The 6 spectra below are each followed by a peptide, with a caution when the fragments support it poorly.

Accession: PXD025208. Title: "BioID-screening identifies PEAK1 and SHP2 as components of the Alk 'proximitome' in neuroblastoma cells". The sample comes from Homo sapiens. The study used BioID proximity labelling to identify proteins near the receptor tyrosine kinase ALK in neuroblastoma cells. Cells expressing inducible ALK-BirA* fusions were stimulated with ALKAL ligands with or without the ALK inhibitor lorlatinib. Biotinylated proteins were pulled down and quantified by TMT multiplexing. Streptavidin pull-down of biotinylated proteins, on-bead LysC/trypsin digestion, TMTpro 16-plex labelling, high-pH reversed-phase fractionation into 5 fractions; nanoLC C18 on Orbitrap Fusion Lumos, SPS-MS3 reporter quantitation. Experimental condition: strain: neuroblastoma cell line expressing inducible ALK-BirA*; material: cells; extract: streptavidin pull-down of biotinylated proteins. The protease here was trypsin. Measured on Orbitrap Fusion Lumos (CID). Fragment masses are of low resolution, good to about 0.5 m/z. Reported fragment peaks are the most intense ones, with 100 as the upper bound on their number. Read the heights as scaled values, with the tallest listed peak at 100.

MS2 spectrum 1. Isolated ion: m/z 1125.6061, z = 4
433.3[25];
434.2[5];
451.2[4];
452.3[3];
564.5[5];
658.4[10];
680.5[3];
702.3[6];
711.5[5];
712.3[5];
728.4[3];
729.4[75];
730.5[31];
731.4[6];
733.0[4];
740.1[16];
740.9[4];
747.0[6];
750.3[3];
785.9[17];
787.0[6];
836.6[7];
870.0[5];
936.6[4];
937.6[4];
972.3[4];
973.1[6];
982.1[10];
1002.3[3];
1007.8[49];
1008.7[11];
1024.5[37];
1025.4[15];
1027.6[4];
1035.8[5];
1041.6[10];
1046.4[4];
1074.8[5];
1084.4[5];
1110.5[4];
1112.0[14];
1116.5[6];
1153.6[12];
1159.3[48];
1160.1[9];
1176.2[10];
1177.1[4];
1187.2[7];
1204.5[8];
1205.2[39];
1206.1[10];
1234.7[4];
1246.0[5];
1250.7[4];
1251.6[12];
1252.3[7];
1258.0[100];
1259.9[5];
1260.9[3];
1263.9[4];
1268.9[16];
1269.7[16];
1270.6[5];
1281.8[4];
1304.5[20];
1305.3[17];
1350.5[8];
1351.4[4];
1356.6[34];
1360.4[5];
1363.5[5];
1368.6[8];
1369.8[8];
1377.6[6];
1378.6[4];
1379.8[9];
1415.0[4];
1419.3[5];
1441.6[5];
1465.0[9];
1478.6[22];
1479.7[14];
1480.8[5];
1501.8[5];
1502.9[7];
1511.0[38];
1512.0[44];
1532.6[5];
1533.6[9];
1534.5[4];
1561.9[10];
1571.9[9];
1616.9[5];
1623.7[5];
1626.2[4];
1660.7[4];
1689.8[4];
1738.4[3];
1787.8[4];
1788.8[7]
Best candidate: (+304.21)-QPQAPPTPQQTPSTQAQGLPAQAQ(+0.98)ATPQHQQQLFLK(+304.21) (prob. 20%); (+304.21)-QPQAPPTPQQTPSTQAQGLPAQAQATPQHQ(+0.98)QQLFLK(+304.21) (prob. 10%); (+304.21)-QPQAPPTPQQTPSTQAQ(+0.98)GLPAQAQATPQHQQQLFLK(+304.21) (prob. 10%); (+304.21)-QPQAPPTPQQTPSTQAQGLPAQAQATPQ(+0.98)HQQQLFLK(+304.21) (prob. 10%)
Positional isomers that this scan does not fully resolve.
What each peak is (first sequence): 1258.0 (y(32)+++); 729.4 (b(4)); 1007.8 (y(25)+++); 1159.3 (y(29)+++); 1205.2 (y(19)++); 1511.0 (y(25)++); 1024.5 (b(7)); 1356.6 (y(35)+++); 730.5 (b(4) isotope); 433.3 (b(1) or y(1)-H2O); 1478.6 (b(11)); 1304.5 (y(21)++); 785.9 (y(10)++); 740.1 (b(11)++); 1268.9 (y(20)++); 1025.4 (b(7) isotope); 1479.7 (b(11) isotope); 658.4 (b(3)); 1561.9 (y(26)++); 1041.6 (y(26)+++); 982.1 (b(16)++); 1465.0 (b(26)++); 1368.6 (y(22)++); 1788.8 (y(30)++); 1377.6 (b(10)); 1419.3 (y(23)++); 564.5 (y(2)); 712.3 (b(4)-NH3); 1378.6 (b(10) isotope); 451.2 (y(1)); 1689.8 (y(28)++); 1738.4 (y(29)++)

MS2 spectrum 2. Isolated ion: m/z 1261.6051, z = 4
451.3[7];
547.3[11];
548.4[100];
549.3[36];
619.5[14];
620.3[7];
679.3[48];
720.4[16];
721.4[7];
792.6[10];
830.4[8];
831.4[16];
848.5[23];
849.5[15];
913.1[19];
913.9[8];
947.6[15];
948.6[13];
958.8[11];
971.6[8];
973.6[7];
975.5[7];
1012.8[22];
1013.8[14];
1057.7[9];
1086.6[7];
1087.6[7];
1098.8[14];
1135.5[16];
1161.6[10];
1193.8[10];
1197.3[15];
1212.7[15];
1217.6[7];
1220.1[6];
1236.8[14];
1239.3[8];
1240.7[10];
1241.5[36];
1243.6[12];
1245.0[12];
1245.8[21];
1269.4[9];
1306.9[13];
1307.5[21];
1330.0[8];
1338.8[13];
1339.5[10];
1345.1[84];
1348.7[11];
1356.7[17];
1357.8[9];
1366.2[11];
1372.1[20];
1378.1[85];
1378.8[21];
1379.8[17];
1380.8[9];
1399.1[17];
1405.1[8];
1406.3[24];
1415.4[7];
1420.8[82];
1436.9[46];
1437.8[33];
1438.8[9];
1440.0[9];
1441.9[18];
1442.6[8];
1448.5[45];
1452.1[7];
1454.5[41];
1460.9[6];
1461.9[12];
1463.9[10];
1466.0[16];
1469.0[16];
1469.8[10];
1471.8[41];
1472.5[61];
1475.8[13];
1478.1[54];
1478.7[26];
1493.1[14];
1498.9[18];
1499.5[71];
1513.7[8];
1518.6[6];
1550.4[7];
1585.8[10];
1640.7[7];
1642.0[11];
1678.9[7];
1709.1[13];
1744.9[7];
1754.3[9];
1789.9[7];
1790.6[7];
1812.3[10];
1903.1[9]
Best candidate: (+304.21)-EFEVK(+304.21)DPELEAQGDDM(+15.99)VC(+45.99)DDPEAGEMTSENLVQTAPK(+304.21) with an M+2 precursor (prob. 70%); (+304.21)-EFEVK(+304.21)DPELEAQGDDMVC(+45.99)DDPEAGEM(+15.99)TSENLVQTAPK(+304.21) with an M+2 precursor (prob. 15%)
Positional isomers that this scan does not fully resolve.
What each peak is (first sequence): 548.4 (y(2)); 679.3 (b(6)++); 549.3 (y(2) isotope); 1241.5 (b(5)); 848.5 (y(5)); 1012.8 (b(12)++); 913.1 (b(10)++); 1356.7 (b(6)); 831.4 (y(5)-NH3); 1469.0 (b(20)++); 720.4 (y(4)); 849.5 (y(5) isotope); 947.6 (y(6)); 1098.8 (b(14)++); 619.5 (y(3)); 1338.8 (b(6)-H2O); 1243.6 (y(20)++); 1366.2 (y(22)++); 1357.8 (b(6) isotope); 721.4 (y(4) isotope); 451.3 (y(1)); 620.3 (y(3) isotope); 1678.9 (b(9)-NH3)

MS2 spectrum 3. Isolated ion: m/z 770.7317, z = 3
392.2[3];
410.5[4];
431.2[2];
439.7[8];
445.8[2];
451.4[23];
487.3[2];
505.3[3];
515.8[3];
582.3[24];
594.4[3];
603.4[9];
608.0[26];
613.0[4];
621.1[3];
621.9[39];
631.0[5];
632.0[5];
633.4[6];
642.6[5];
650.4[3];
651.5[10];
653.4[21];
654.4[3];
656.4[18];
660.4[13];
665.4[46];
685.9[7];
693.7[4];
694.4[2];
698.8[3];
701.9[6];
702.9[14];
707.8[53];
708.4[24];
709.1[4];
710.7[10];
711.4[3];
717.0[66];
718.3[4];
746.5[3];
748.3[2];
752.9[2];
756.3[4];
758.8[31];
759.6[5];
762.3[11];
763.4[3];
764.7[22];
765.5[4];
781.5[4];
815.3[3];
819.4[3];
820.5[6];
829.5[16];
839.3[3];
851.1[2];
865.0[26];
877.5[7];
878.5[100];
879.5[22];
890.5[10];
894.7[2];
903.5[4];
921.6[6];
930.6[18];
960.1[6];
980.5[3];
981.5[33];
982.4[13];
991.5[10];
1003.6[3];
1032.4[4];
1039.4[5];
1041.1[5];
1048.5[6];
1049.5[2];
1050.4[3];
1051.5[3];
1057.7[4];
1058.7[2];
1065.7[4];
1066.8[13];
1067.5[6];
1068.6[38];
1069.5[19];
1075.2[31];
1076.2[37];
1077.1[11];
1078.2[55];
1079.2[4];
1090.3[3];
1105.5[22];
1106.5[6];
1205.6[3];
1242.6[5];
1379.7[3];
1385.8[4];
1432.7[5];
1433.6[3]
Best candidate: (+304.21)-SLQEGATGGHSCPQAMK(+304.21) (prob. 99%)
Molecular formula: C84[13C]14H162N24[15N]4O31S2 | Theoretical neutral mass: 2309.1753 Da | Mass error: -0.9 ppm | Bond coverage: 16 of 16
What each peak is: 878.5 (y(5)); 717.0 (b(12)++); 707.8 (b(12)-H2O++); 665.4 (b(11)++); 621.9 (b(10)++); 1068.6 (y(7)); 981.5 (y(6)); 865.0 (b(15)++); 582.3 (y(2)); 451.4 (y(1)); 764.7 (precursor-H2O+++); 879.5 (y(5) isotope); 1105.5 (b(9)); 653.4 (y(3)); 1069.5 (y(7) isotope); 656.4 (b(11)-H2O++); 930.6 (b(16)++); 829.5 (b(14)++); 660.4 (y(10)++); 982.4 (y(6) isotope); 762.3 (b(4)); 890.5 (b(6)); 991.5 (b(7)); 710.7 (y(11)++); 651.5 (y(10)-H2O++); 603.4 (y(8)++); 439.7 (y(5)++); 1106.5 (b(9) isotope); 960.1 (y(16)++); 633.4 (b(3)); 1048.5 (b(8)); 1242.6 (b(10)); 1432.7 (b(12)); 903.5 (y(15)++); 781.5 (y(4)); 819.4 (b(5)); 392.2 (b(1)); 746.5 (y(12)++); 1205.6 (y(8)); 505.3 (b(2)); 763.4 (b(4) isotope); 654.4 (y(3) isotope); 1051.5 (y(7)-NH3); 1433.6 (b(12) isotope); 839.3 (y(14)++); 1049.5 (b(8) isotope); 487.3 (b(2)-H2O)

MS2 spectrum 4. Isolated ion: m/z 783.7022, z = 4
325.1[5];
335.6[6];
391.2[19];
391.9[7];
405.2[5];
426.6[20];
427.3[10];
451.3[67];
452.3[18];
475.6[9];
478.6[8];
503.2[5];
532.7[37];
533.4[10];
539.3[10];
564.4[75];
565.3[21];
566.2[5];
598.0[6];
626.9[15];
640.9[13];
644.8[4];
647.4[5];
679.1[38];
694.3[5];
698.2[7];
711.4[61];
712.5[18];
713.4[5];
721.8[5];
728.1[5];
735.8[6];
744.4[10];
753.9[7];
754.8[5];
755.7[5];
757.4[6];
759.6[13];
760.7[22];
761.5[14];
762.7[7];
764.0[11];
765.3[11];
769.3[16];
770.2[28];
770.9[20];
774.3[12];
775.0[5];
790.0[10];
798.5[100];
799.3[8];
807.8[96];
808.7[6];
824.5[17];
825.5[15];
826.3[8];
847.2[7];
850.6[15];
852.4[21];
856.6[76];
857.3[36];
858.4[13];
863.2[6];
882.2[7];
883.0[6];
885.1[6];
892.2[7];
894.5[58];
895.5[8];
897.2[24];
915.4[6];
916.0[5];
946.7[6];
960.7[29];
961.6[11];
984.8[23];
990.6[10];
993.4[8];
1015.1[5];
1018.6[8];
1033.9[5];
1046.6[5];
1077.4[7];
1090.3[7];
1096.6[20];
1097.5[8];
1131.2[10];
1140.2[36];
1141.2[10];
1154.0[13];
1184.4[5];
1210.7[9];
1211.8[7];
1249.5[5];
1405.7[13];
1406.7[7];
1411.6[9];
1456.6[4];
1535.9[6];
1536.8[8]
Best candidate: (+304.21)-HGPGQAPDVK(+304.21)PVQN(+0.98)GSQLFIK(+304.21) with an M+1 precursor (prob. 90%)
Molecular formula: C123[13C]21H231N31[15N]6O39 | Theoretical neutral mass: 3129.7757 Da | Bond coverage: 11 of 20
What each peak is: 798.5 (b(10)++); 807.8 (b(18)+++); 856.6 (b(19)+++); 564.4 (y(2)); 451.3 (y(1)); 711.4 (y(3)); 894.5 (b(20)+++); 679.1 (b(14)+++); 532.7 (b(8)++ or b(10)+++); 1140.2 (y(15)++); 960.7 (b(13)++); 984.8 (y(12)++); 760.7 (y(15)+++); 852.4 (b(6)); 565.3 (y(2) isotope); 1096.6 (y(7)); 391.2 (b(5)++); 452.3 (y(1) isotope); 712.5 (y(3) isotope); 824.5 (y(4)); 1154.0 (b(17)++); 640.9 (b(13)+++); 759.6 (y(11)-H2O++); 1131.2 (y(15)-H2O++); 1210.7 (b(18)++); 1097.5 (y(7) isotope); 847.2 (b(11)++); 1535.9 (y(11))

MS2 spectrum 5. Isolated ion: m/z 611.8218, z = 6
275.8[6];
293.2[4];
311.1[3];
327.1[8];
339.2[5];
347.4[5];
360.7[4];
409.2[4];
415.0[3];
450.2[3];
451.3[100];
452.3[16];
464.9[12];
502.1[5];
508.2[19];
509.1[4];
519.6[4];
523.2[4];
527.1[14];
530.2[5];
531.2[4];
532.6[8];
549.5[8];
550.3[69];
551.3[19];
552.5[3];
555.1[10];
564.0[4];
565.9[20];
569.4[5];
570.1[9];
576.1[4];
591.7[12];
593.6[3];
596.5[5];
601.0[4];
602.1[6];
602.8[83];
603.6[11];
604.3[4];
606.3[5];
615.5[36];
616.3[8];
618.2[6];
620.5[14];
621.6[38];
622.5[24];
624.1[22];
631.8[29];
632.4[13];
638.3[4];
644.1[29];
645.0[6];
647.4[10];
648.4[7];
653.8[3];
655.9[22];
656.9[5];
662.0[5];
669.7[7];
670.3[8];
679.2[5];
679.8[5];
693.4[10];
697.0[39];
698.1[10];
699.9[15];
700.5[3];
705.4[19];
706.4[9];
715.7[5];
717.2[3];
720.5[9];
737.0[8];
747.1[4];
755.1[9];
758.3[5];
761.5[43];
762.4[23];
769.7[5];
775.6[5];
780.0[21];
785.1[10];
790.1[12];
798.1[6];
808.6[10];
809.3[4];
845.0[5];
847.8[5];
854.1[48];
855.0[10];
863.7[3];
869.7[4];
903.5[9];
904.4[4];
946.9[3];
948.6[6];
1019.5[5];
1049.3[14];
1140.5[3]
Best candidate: (+304.21)-GLGHGAFGEVYEGQVSGM(+15.99)PNDPSPLQVAVK(+304.21) with an M+1 precursor (prob. 90%); (+304.21)-GLGHGAFGEVYEGQVSGM(+15.99)PNDPSPLQ(+0.98)VAVK(+304.21) (prob. 5%)
Either deamidation, or the instrument picked a heavier isotope.
Molecular formula: C150[13C]14H256N38[15N]4O50S | Theoretical neutral mass: 3663.8852 Da | Bond coverage: 12 of 29
What each peak is (first sequence): 451.3 (y(1)); 550.3 (y(2)); 854.1 (b(14)++); 761.5 (b(12)++); 697.0 (b(11)++); 621.6 (y(3)); 615.5 (b(10)++); 565.9 (b(9)++); 551.3 (y(2) isotope); 452.3 (y(1) isotope); 1049.3 (b(18)++); 790.1 (b(13)++); 785.1 (y(12)++); 903.5 (b(15)++); 720.5 (y(4))

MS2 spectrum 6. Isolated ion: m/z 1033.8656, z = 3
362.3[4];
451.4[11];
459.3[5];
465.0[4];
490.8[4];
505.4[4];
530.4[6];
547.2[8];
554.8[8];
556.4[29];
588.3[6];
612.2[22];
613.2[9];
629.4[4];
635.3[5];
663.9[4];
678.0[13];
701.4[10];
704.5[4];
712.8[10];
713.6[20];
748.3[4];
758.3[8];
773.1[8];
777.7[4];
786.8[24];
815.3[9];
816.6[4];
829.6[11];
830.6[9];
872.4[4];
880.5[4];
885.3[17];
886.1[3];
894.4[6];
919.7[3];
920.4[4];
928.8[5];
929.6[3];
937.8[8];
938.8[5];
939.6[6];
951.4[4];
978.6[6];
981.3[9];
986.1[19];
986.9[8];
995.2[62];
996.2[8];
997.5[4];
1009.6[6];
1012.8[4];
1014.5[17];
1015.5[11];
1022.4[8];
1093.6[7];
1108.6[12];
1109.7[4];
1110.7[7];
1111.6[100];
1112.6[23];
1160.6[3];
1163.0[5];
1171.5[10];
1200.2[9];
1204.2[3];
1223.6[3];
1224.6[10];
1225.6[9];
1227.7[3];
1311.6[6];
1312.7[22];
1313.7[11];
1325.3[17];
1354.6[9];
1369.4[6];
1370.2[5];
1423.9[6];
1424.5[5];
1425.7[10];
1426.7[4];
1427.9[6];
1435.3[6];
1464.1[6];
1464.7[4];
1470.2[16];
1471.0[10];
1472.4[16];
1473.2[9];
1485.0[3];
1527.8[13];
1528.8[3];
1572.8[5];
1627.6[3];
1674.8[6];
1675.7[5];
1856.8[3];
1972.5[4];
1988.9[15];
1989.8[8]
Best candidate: (+304.21)-GPAVEGGHVN(+0.98)MAFSQSNPPSELHK(+304.21) (prob. 98%)
Molecular formula: C123[13C]14H213N33[15N]4O42S | Theoretical neutral mass: 3098.5741 Da | Mass error: +0.3 ppm | Bond coverage: 19 of 23
What each peak is: 1111.6 (y(7)); 995.2 (b(17)++); 556.4 (y(7)++); 786.8 (b(13)++); 1112.6 (y(7) isotope); 612.2 (b(10)++); 1312.7 (y(9)); 713.6 (b(12)++); 986.1 (b(17)-H2O++); 1014.5 (y(6)); 1325.3 (b(23)++); 1988.9 (b(17)); 678.0 (b(11)++); 1527.8 (y(11)); 1108.6 (b(9)); 1015.5 (y(6) isotope); 451.4 (y(1)); 1313.7 (y(9) isotope); 701.4 (y(3)); 1171.5 (y(19)++); 1425.7 (b(12)); 1354.6 (b(11)); 815.3 (b(6)); 1200.2 (b(21)++); 554.8 (b(9)++); 1989.8 (b(17) isotope); 758.3 (b(5)); 1093.6 (y(7)-H2O); 1009.6 (b(8)); 1674.8 (y(12)); 530.4 (b(3)); 588.3 (y(2)); 894.4 (b(15)++); 1675.7 (y(12) isotope); 1572.8 (b(13)); 459.3 (b(2)); 1426.7 (b(12) isotope); 362.3 (b(1)); 1109.7 (b(9) isotope); 629.4 (b(4)); 704.5 (b(12)-H2O++); 872.4 (b(7)); 505.4 (b(8)++); 1223.6 (b(10)); 1528.8 (y(11) isotope)